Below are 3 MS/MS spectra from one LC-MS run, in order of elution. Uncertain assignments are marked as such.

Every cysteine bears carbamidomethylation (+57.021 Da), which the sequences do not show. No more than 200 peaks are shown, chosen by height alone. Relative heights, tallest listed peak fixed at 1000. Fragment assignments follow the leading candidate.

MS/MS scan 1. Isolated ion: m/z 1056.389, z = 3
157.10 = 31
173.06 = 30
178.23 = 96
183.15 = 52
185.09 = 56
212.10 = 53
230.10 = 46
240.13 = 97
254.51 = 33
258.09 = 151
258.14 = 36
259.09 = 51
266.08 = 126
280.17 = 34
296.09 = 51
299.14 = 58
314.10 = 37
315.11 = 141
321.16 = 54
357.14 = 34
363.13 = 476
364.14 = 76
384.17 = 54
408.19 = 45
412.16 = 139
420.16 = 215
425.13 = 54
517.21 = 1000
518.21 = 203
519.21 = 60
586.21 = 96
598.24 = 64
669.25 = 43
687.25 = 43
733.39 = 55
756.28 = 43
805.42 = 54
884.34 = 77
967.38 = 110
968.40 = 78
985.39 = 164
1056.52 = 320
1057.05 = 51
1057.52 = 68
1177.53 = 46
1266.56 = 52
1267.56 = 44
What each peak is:
a2+	157.10
int. DG	173.06
b2+	185.09
int. PN	212.10
int. PC-CO	230.10
int. PC	258.09
int. EE	259.09
y2+	266.08
b3+	299.14
int. GPC	315.11
int. PSDG	357.14
y3+	363.13
y3+ isotope	364.14
int. PGPC	412.16
y4+	420.16
y5+	517.21
y5+ isotope	518.21
y5+ 2nd isotope	519.21
b6+	598.24
b10+	884.34
b11-H2O+	967.38
b11+	985.39
b13-H2O+	1177.53
b14+	1266.56
b14+ isotope	1267.56
Proposed sequence: SPNPSDGGGDTPLAQS[Phospho]DEEDGDDGGAEPGPCS
Est. probability: 90%
Mods: phosphorylation on S16
Measured neutral mass: 3166.145 Da

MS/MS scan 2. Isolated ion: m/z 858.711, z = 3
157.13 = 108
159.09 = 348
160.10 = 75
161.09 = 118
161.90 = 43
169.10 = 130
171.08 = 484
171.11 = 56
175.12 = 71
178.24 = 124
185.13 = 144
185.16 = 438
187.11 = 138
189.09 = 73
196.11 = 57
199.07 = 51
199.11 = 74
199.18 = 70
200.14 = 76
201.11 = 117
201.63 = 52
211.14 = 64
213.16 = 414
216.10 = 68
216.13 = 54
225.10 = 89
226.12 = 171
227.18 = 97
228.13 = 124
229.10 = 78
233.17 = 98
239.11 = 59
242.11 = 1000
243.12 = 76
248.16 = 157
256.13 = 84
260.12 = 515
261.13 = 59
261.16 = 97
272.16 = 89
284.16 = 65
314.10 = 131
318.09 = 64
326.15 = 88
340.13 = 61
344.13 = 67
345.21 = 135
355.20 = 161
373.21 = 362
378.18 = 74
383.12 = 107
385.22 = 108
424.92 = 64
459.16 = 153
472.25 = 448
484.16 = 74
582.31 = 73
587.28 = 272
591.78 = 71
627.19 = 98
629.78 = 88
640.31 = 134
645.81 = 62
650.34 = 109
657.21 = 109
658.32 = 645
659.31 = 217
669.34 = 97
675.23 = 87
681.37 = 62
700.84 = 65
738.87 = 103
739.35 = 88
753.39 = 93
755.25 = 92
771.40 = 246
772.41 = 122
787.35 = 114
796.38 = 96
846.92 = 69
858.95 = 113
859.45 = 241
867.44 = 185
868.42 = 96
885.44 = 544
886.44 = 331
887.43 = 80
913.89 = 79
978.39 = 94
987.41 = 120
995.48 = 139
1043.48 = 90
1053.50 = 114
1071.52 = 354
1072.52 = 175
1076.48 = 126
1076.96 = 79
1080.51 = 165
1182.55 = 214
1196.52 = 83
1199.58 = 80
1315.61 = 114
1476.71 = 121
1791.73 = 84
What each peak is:
int. AL-CO	157.13
immonium W	159.09
immonium W isotope	160.10
a2+	161.09
b2-H2O+	171.08
int. AL	185.13
b2+	189.09
int. LL-CO	199.18
int. NI-CO	200.14
int. SH	225.10
int. LL	227.18
int. NI	228.13
int. LF-CO	233.17
int. HT	239.11
b3-H2O+	242.11
b3-H2O+ isotope	243.12
y2+	248.16
b3+	260.12
b3+ isotope	261.13
int. LF	261.16
int. SHT	326.15
int. DSH	340.13
a4+	345.21
b4-H2O+	355.20
b4+	373.21
y3+	385.22
y4+	472.25
y5+	587.28
y10-NH3++	591.78
y6-H2O+	640.31
y6+	658.32
y7-H2O+	753.39
y7+	771.40
y7+ isotope	772.41
y8-H2O+	867.44
y8-NH3+	868.42
y8+	885.44
y8+ isotope	886.44
y9-H2O+	1053.50
y9+	1071.52
y9+ isotope	1072.52
y10-NH3+	1182.55
y10+	1199.58
Proposed sequence: TSALLFS[Phospho]SDEEDQWNIADSHTK
Est. probability: 65%
Other candidates: TSALLFSS[Phospho]DEEDQWNIADSHTK, 30%
The peaks do not settle the modification site.
Measured neutral mass: 2573.111 Da

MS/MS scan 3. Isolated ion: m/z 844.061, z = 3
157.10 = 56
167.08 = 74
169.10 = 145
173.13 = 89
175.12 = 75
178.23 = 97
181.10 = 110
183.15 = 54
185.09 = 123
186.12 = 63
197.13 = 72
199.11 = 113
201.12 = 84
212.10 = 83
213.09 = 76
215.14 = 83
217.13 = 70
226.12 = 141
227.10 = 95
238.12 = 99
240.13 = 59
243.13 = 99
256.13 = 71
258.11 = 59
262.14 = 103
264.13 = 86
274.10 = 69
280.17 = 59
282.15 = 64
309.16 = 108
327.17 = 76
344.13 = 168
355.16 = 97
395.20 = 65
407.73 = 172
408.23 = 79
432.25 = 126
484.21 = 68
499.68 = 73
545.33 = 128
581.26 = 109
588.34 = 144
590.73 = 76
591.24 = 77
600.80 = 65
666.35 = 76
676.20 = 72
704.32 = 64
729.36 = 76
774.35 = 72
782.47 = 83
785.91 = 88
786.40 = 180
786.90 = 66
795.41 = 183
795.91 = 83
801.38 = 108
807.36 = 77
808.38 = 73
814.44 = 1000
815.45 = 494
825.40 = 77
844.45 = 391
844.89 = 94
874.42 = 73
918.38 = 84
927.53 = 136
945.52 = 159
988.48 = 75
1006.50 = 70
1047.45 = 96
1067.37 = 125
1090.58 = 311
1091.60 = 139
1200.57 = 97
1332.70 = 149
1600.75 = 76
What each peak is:
y3-H2O++	186.12
y7++	407.73
y7++ isotope	408.23
b5-H2O+	484.21
y5+	588.34
y7+	814.44
y7+ isotope	815.45
b9+	918.38
y8+	927.53
b10-H2O+	1067.37
y9+	1090.58
y11+	1332.70
Proposed sequence: QNSATESAES[Phospho]IEIYIPEAQTRL
Est. probability: 30%
Other candidates: QNS[Phospho]ATESAESIEIYIPEAQTRL, 30%; QNSAT[Phospho]ESAESIEIYIPEAQTRL, 15%; QNSATES[Phospho]AESIEIYIPEAQTRL, 15%
The peaks do not settle the modification site.
Measured neutral mass: 2529.161 Da

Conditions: The sample comes from Mus musculus. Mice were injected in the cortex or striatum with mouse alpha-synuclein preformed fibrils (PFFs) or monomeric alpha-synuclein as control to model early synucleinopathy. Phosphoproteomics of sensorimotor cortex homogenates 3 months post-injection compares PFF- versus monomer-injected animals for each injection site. The sample: strain: C57; material: sensorimotor cortex homogenate; treatment: monomeric alpha-synuclein (control); time: 3 months post-injection; extract: phosphopeptide enrichment (PolyMAC). The proteins had been digested by trypsin. Mass spectrometer: Orbitrap Fusion Lumos. Fragmentation method: HCD.